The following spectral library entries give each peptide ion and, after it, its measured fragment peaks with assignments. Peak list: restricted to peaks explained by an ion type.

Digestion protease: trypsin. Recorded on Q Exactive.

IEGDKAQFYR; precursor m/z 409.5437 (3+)
(86.097 100) <immonium L/I>
(88.039 2) <immonium D>
(112.086 4) <immonium R-NH3>
(120.080 29) <immonium F>
(136.076 10) <immonium Y>
(158.092 6) <y1-NH3>
(175.119 28) <y1>
(215.139 17) <a2>
(243.133 5) <b2>
(244.127 3) <int(DK)>
(321.156 3) <y2-NH3>
(338.182 9) <y2>
(372.189 4) <int(GDKA)>
(468.224 3) <y3-NH3>
(485.251 14) <y3>
(596.283 6) <y4-NH3>
(613.310 28) <y4>
(667.320 5) <y5-NH3>
(684.347 49) <y5>
(795.414 4) <y6-NH3>
(812.442 18) <y6>
(927.469 3) <y7>
(984.490 10) <y8>
(1095.522 20) <y9-H2O>
(1113.531 7) <y9>
Probability correct: 99%

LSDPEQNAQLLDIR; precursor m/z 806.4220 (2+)
(173.128 7) <a2>
(175.119 31) <y1>
(183.113 14) <b2-H2O>
(201.123 5) <b2>
(288.203 100) <y2>
(298.137 11) <b3-H2O>
(313.187 6) <int(AQL)>
(355.161 22) <int(PEQ)>
(403.229 21) <y3>
(443.192 50) <int(EQNA)>
(469.202 8) <int(PEQN)>
(516.313 12) <y4>
(540.241 8) <int(PEQNA)>
(629.398 24) <y5>
(739.443 6) <y6-H2O>
(757.457 30) <y6>
(828.494 39) <y7>
(942.535 60) <y8>
(1053.574 18) <y9-NH3>
(1070.595 41) <y9>
(1199.642 24) <y10>
(1279.665 17) <y11-NH3>
(1296.691 63) <y11>
Probability correct: 99%

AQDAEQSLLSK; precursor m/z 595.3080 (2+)
(84.045 25) <immonium E-H2O>
(84.081 46) <immonium K-NH3>
(86.097 100) <immonium L/I>
(130.087 32) <y1-NH3>
(183.077 79) <b2-NH3>
(200.103 78) <b2>
(234.145 46) <y2>
(298.105 24) <b3-NH3>
(315.130 34) <b3>
(347.229 26) <y3>
(444.174 11) <int(QDAE)>
(460.313 14) <y4>
(547.346 28) <y5>
(658.377 9) <y6-NH3>
(675.405 25) <y6>
(804.445 24) <y7>
(875.484 31) <y8>
(990.511 86) <y9>
(1100.559 23) <y10-H2O>
(1101.544 9) <y10-NH3>
Probability correct: 99%

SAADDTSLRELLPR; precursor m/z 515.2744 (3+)
(141.066 3) <b2-H2O>
(159.078 31) <b2>
(175.119 15) <y1>
(199.180 4) <int(LL-CO)>
(201.124 4) <int(SL)>
(227.175 5) <int(LL)>
(230.113 3) <b3>
(255.145 9) <y2-NH3>
(272.170 8) <y2>
(385.256 4) <y3>
(492.304 5) <y8 2+>
(498.340 9) <y4>
(627.382 4) <y5>
(766.457 4) <y6-NH3>
(966.571 4) <y8-NH3>
(1084.647 51) <y9>
(1199.674 54) <y10>
(1296.687 5) <y11-H2O>
(1314.700 46) <y11>
(1367.723 4) <y12-H2O>
(1385.737 100) <y12>
(1456.777 9) <y13>
Probability correct: 99%

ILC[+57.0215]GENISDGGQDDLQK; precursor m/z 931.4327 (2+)
(133.043 21) <immonium C(cam)>
(147.113 7) <y1>
(199.180 21) <a2>
(227.175 11) <b2>
(258.144 8) <y2-NH3>
(275.171 7) <y2>
(297.155 14) <int(NIS-H2O)>
(301.112 6) <int(GEN)>
(315.165 9) <int(NIS)>
(329.090 3) <int(C[+57.0215]GE-H2O)>
(331.143 5) <int(LC[+57.0215]G)>
(347.102 27) <int(C[+57.0215]GE)>
(358.136 3) <int(DGGQ)>
(387.206 9) <b3>
(388.255 13) <y3>
(414.198 4) <int(GENI)>
(460.186 10) <int(LC[+57.0215]GE)>
(461.145 17) <int(C[+57.0215]GEN)>
(503.283 13) <y4>
(618.311 10) <y5>
(659.318 4) <a6>
(670.287 6) <b6-NH3>
(687.314 13) <b6>
(746.367 4) <y6>
(800.398 7) <b7>
(803.391 10) <y7>
(843.390 3) <y8-NH3>
(860.411 49) <y8>
(975.438 24) <y9>
(1044.457 10) <y10-H2O>
(1062.470 100) <y10>
(1175.554 22) <y11>
(1272.571 5) <y12-NH3>
(1289.596 24) <y12>
(1418.641 8) <y13>
(1458.641 6) <y14-NH3>
(1475.664 25) <y14>
(1635.693 12) <y15>
Probability correct: 99%

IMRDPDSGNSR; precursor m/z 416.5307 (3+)
(104.053 8) <immonium M>
(112.087 9) <immonium R-NH3>
(158.093 7) <y1-NH3>
(175.119 19) <y1>
(217.137 13) <a2>
(245.125 5) <y2-NH3>
(262.150 12) <y2>
(288.150 8) <int(MR)>
(376.193 13) <y3>
(403.175 28) <int(MRD)>
(433.215 28) <y4>
(484.215 9) <int(RDPD)>
(502.233 33) <y9 2+>
(516.260 20) <b4>
(520.248 65) <y5>
(635.272 9) <y6>
(714.318 13) <y7-H2O>
(728.338 13) <b6>
(732.325 28) <y7>
(1116.485 27) <y10-H2O>
(1134.495 100) <y10>
Probability correct: 99%